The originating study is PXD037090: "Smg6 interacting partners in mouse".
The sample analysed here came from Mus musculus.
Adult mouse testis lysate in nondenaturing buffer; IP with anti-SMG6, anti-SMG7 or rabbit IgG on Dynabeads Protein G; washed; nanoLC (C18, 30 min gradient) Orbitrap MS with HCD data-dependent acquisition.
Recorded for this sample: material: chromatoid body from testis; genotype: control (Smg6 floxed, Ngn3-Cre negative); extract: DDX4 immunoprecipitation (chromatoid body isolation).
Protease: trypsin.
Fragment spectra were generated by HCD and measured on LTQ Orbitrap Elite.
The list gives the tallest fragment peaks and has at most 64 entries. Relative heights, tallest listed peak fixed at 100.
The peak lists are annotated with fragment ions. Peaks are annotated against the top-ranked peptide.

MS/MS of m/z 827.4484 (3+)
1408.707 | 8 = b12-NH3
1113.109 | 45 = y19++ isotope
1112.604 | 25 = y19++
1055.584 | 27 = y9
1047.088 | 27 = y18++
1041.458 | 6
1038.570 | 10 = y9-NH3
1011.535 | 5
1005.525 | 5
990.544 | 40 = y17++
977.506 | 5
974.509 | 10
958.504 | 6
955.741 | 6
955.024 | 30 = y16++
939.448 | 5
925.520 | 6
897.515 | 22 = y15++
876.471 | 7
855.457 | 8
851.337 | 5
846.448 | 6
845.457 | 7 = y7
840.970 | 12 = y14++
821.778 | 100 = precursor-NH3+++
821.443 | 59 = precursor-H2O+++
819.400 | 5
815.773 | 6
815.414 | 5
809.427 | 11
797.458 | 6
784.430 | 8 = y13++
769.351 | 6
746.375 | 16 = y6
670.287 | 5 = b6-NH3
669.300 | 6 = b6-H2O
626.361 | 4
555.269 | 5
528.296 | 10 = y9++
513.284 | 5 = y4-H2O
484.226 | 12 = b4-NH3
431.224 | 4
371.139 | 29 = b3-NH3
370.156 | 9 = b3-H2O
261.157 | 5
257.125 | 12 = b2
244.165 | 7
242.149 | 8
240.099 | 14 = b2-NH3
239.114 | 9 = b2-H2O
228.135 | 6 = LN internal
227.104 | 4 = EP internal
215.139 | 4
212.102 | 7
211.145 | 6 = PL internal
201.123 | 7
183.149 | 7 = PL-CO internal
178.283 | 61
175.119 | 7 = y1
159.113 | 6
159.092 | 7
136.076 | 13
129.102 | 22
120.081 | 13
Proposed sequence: QQMLADILNRLEPLVSQENLR
Confidence in the match: firm
PTMs: none
Chemical formula: C106H182N32O34S
Monoisotopic mass: 2479.3217 Da
Error: +0.7 ppm
Intensity explained: 66%
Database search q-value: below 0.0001
Protein: IQ and AAA domain-containing protein 1-like (Iqca1l, A6H690)
Protein positions: 136-156
Protein's organism: Mus musculus
Measured neutral mass: 2479.323 Da
Order not shown by the fragments: N9-E12, P13-L14, S16-L20